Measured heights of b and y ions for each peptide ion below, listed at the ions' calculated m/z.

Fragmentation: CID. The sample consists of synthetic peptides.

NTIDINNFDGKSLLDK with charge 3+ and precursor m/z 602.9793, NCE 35
188.116 21 "y3²⁺"
216.098 67 "b2"
262.140 4 "y2"
288.174 3 "y5²⁺"
329.182 36 "b3"
352.221 5 "y6²⁺"
375.224 3 "y3"
380.732 24 "y7²⁺"
438.245 12 "y8²⁺"
444.209 9 "b4"
488.308 10 "y4"
557.293 10 "b5"
575.340 62 "y5"
625.822 105 "y11²⁺"
660.315 1 "b12²⁺"
671.336 4 "b6"
682.364 90 "y12²⁺"
703.435 4 "y6"
716.857 2 "b13²⁺"
739.878 781 "y13²⁺"
760.456 9 "y7"
773.399 31 "b14²⁺"
785.379 4 "b7"
796.420 999 "y14²⁺"
846.944 17 "y15²⁺"
875.483 14 "y8"
932.447 2 "b8"
1022.552 1 "y9"
1047.474 8 "b9"
1104.496 1 "b10"
1232.591 1 "b11"
1250.638 1 "y11"

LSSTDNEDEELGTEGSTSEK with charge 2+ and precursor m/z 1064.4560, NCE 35
363.187 31 "y3"
389.203 3 "b4"
464.235 61 "y4"
504.230 38 "b5"
551.267 50 "y5"
569.267 4 "y11²⁺"
608.289 297 "y6"
618.273 23 "b6"
691.302 2 "y13²⁺"
737.331 242 "y7"
747.316 36 "b7"
812.845 4 "y15²⁺"
838.379 173 "y8"
862.342 81 "b8"
895.400 999 "y9"
920.882 75 "y17²⁺"
991.385 64 "b9"
1007.914 42 "y19²⁺"
1008.484 520 "y10"
1120.428 145 "b10"
1137.527 290 "y11"
1233.512 165 "b11"
1266.570 203 "y12"
1290.533 35 "b12"
1381.597 313 "y13"
1391.581 65 "b13"
1510.639 111 "y14"
1520.623 86 "b14"
1577.645 20 "b15"
1624.682 152 "y15"
1664.677 13 "b16"
1739.709 76 "y16"
1765.725 12 "b17"
1840.757 14 "y17"
1852.757 6 "b18"
1927.789 13 "y18"
1981.799 21 "b19"

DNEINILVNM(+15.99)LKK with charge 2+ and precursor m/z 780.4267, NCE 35
230.077 20 "b2"
275.208 14 "y2"
359.120 95 "b3"
374.723 3 "y6²⁺"
388.292 15 "y3"
431.265 6 "y7²⁺"
472.204 28 "b4"
487.807 9 "y8²⁺"
535.327 28 "y4"
544.828 25 "y9²⁺"
586.247 55 "b5"
601.370 58 "y10²⁺"
649.370 155 "y5"
665.892 70 "y11²⁺"
699.331 96 "b6"
707.374 20 "b12²⁺"
722.913 188 "y12²⁺"
748.439 999 "y6"
812.415 28 "b7"
861.523 272 "y7"
911.483 33 "b8"
974.607 87 "y8"
1025.526 26 "b9"
1088.650 271 "y9"
1172.562 12 "b10"
1201.734 46 "y10"
1285.646 22 "b11"
1330.776 4 "y11"
1413.741 18 "b12"

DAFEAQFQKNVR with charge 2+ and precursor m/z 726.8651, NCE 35
274.187 64 "y2"
334.140 123 "b3"
388.230 316 "y3"
396.230 33 "y6²⁺"
460.259 46 "y7²⁺"
463.182 136 "b4"
495.778 541 "y8²⁺"
516.325 472 "y4"
533.254 14 "b9²⁺"
534.219 143 "b5"
560.299 270 "y9²⁺"
590.275 9 "b10²⁺"
633.833 696 "y10²⁺"
639.809 13 "b11²⁺"
644.384 460 "y5"
662.278 71 "b6"
669.352 999 "y11²⁺"
791.452 945 "y6"
809.346 122 "b7"
919.511 600 "y7"
937.405 36 "b8"
990.548 675 "y8"
1065.500 19 "b9"
1119.591 231 "y9"
1179.543 42 "b10"
1266.659 23 "y10"
1278.611 94 "b11"
1337.696 1 "y11"

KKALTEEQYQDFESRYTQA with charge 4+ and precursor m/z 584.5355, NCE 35
164.621 1 "b3²⁺"
181.460 2 "b5³⁺"
218.114 39 "y2"
221.163 2 "b4²⁺"
257.197 5 "b2"
271.687 7 "b5²⁺"
310.175 2 "b8³⁺"
319.161 28 "y3"
328.234 5 "b3"
336.208 8 "b6²⁺"
363.182 12 "y6²⁺"
364.529 9 "b9³⁺"
400.729 13 "b7²⁺"
407.215 89 "b10³⁺"
427.704 26 "y7²⁺"
445.558 109 "b11³⁺"
464.759 99 "b8²⁺"
482.225 53 "y4"
494.581 98 "b12³⁺"
501.238 36 "y8²⁺"
537.595 399 "b13³⁺"
542.366 31 "b5"
546.290 109 "b9²⁺"
610.320 137 "b10²⁺"
618.639 319 "b15³⁺"
622.781 20 "y10²⁺"
638.326 24 "y5"
667.833 844 "b11²⁺"
671.409 14 "b6"
672.994 449 "b16³⁺"
704.312 34 "y11²⁺"
706.676 999 "b17³⁺"
725.358 147 "y6"
736.347 31 "y18³⁺"
741.367 173 "b12²⁺"
768.342 39 "y12²⁺"
800.451 8 "b7"
805.888 138 "b13²⁺"
832.863 29 "y13²⁺"
849.404 14 "b14²⁺"
854.400 88 "y7"
897.384 7 "y14²⁺"
927.455 11 "b15²⁺"
928.510 24 "b8"
1001.469 14 "y8"
1004.450 3 "y16²⁺"
1008.987 7 "b16²⁺"
1059.510 13 "b17²⁺"
1091.573 2 "b9"
1104.016 1 "y18²⁺"
1116.496 7 "y9"
1123.540 1 "b18²⁺"
1334.659 2 "b11"

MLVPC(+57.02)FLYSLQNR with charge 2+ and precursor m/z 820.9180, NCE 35
245.132 16 "b2"
289.162 4 "y2"
344.200 39 "b3"
417.220 14 "y3"
441.253 1 "b4"
447.246 1 "y7²⁺"
520.780 1 "y8²⁺"
530.305 16 "y4"
600.795 2 "y9²⁺"
601.284 4 "b5"
617.337 47 "y5"
649.322 999 "y10²⁺"
698.856 131 "y11²⁺"
748.352 15 "b6"
755.398 3 "y12²⁺"
780.400 44 "y6"
861.436 24 "b7"
893.484 24 "y7"
1024.500 24 "b8"
1040.552 17 "y8"
1111.531 9 "b9"
1200.583 6 "y9"
1224.616 7 "b10"
1297.636 244 "y10"
1352.674 7 "b11"
1396.704 10 "y11"
1466.717 2 "b12"

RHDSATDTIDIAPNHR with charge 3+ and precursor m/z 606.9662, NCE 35
175.119 16 "y1"
205.101 2 "b3²⁺"
213.614 7 "y3²⁺"
248.617 5 "b4²⁺"
262.140 120 "y4²⁺"
284.135 7 "b5²⁺"
294.167 33 "b2"
297.659 94 "y5²⁺"
312.178 24 "y2"
334.659 8 "b6²⁺"
354.201 99 "y6²⁺"
392.173 119 "b7²⁺"
409.194 54 "b3"
411.714 110 "y7²⁺"
426.221 47 "y3"
442.696 336 "b8²⁺"
468.257 63 "y8²⁺"
496.226 27 "b4"
499.239 128 "b9²⁺"
518.780 58 "y9²⁺"
523.274 986 "y4"
556.752 999 "b10²⁺"
567.263 100 "b5"
576.294 39 "y10²⁺"
594.311 404 "y5"
613.294 190 "b11²⁺"
648.813 531 "b12²⁺"
662.336 12 "y12²⁺"
668.311 57 "b6"
697.339 22 "b13²⁺"
705.852 51 "y13²⁺"
707.395 288 "y6"
754.360 27 "b14²⁺"
763.366 29 "y14²⁺"
783.338 179 "b7"
822.422 668 "y7"
831.895 68 "y15²⁺"
884.386 135 "b8"
935.506 48 "y8"
997.470 73 "b9"
1036.553 10 "y9"
1112.497 185 "b10"
1151.580 4 "y10"
1225.581 35 "b11"
1252.628 1 "y11"
1296.618 34 "b12"
1410.697 1 "y13"
1507.714 1 "b14"

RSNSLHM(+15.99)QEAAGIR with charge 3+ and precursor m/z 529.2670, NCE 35
173.116 11 "y3²⁺"
175.119 120 "y1"
208.634 5 "y4²⁺"
223.111 13 "b4²⁺"
244.140 13 "b2"
244.153 13 "y5²⁺"
288.203 24 "y2"
345.224 143 "y3"
348.183 999 "b6²⁺"
358.183 20 "b3"
372.704 28 "y7²⁺"
416.262 177 "y4"
421.701 667 "b7²⁺"
445.215 193 "b4"
446.221 595 "y8²⁺"
485.730 363 "b8²⁺"
487.299 668 "y5"
514.751 592 "y9²⁺"
550.251 585 "b9²⁺"
558.299 819 "b5"
571.293 42 "y10²⁺"
585.770 321 "b10²⁺"
614.809 29 "y11²⁺"
616.341 659 "y6"
621.288 146 "b11²⁺"
649.799 296 "b12²⁺"
695.358 792 "b6"
706.341 108 "b13²⁺"
715.346 104 "y13²⁺"
744.400 734 "y7"
842.394 106 "b7"
891.435 309 "y8"
970.452 9 "b8"
1028.494 31 "y9"
1099.495 4 "b9"

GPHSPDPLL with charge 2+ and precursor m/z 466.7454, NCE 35
132.102 2 "y1"
155.081 1 "b2"
190.090 1 "b4²⁺"
245.186 17 "y2"
292.140 8 "b3"
342.239 133 "y3"
344.656 45 "b7²⁺"
379.172 22 "b4"
389.708 2 "y7²⁺"
401.198 999 "b8²⁺"
438.235 6 "y8²⁺"
476.225 3 "b5"
554.318 10 "y5"
591.252 187 "b6"
641.350 13 "y6"
688.305 42 "b7"
778.409 1 "y7"
801.389 89 "b8"